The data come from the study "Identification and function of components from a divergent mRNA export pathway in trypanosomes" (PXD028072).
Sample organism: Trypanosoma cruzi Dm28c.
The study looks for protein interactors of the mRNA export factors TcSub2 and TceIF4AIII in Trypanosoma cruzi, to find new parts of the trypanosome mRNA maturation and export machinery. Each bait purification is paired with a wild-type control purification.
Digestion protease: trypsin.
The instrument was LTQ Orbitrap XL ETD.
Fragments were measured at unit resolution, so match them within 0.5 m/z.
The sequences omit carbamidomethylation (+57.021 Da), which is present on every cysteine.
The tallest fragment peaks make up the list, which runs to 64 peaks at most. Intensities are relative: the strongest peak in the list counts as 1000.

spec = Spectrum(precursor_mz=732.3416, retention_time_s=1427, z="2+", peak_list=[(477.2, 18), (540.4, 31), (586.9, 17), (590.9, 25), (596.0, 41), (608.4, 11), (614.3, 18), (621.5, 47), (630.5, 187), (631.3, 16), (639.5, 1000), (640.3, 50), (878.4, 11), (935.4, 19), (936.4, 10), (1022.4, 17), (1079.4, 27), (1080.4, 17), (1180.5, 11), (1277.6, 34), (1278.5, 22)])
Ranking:
- SVPTGSGYTHSNEK (very strong, 99%)
Chemical formula: C61H94N18O24
Theoretical neutral mass: 1462.6688 Da
Precursor error: -0.1 ppm
Backbone bonds with an ion: 5 of 13
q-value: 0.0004
Protein: Fatty acid desaturase (TCDM_09541, V5D5L9)
Residues: 224-237
Fragment matches: 639.5 is y(12) 2+; 630.5 is y(12)-H2O 2+; 1277.6 is y(12); 540.4 is y(10) 2+; 1079.4 is y(10); 590.9 is y(11) 2+; 1278.5 is y(12) iso1; 477.2 is y(4); 614.3 is y(5); 1080.4 is y(10) iso1